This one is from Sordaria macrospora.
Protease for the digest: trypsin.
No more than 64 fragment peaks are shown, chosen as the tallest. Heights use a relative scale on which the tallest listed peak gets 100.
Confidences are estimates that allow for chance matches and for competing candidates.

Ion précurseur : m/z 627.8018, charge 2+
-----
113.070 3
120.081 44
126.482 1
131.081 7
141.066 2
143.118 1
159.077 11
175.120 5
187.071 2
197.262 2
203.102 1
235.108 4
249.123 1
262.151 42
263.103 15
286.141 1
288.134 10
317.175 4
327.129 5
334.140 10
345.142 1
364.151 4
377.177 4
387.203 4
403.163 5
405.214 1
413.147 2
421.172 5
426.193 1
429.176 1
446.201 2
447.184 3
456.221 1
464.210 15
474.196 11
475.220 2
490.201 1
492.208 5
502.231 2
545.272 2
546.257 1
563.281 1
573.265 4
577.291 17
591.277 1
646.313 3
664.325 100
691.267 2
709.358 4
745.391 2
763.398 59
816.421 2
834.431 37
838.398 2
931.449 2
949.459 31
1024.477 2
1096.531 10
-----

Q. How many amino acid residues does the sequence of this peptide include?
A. A total of 12 residues.

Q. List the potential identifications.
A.
1. GTFDAVSLSDSR | almost certain

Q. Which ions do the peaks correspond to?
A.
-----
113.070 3 [unknown]
120.081 44 [Imm-F]
126.482 1 [unknown]
131.081 7 [a2]
141.066 2 [b2-H2O]
143.118 1 [unknown]
159.077 11 [b2]
175.120 5 [y1]
187.071 2 [internal-DA]
197.262 2 [unknown]
203.102 1 [unknown]
235.108 4 [internal-FD-CO]
249.123 1 [internal-TF]
262.151 42 [y2]
263.103 15 [internal-FD]
286.141 1 [internal-DAV]
288.134 10 [b3-H2O]
317.175 4 [unknown]
327.129 5 [unknown]
334.140 10 [internal-FDA]
345.142 1 [unknown]
364.151 4 [internal-TFD]
377.177 4 [y3]
387.203 4 [unknown]
403.163 5 [b4-H2O]
405.214 1 [unknown]
413.147 2 [unknown]
421.172 5 [b4]
426.193 1 [unknown]
429.176 1 [unknown]
446.201 2 [y4-H2O]
447.184 3 [y4-NH3]
456.221 1 [unknown]
464.210 15 [y4]
474.196 11 [b5-H2O]
475.220 2 [unknown]
490.201 1 [unknown]
492.208 5 [b5]
502.231 2 [unknown]
545.272 2 [unknown]
546.257 1 [unknown]
563.281 1 [a6]
573.265 4 [b6-H2O]
577.291 17 [y5]
591.277 1 [b6]
646.313 3 [y6-H2O]
664.325 100 [y6]
691.267 2 [unknown]
709.358 4 [unknown]
745.391 2 [y7-H2O]
763.398 59 [y7]
816.421 2 [y8-H2O]
834.431 37 [y8]
838.398 2 [unknown]
931.449 2 [y9-H2O]
949.459 31 [y9]
1024.477 2 [unknown]
1096.531 10 [y10]
-----

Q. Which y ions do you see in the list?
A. y1, y2, y3, y4, y5, y6, y7, y8, y9 and y10.

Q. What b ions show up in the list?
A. b2, b4, b5 and b6.

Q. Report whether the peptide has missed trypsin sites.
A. None were missed.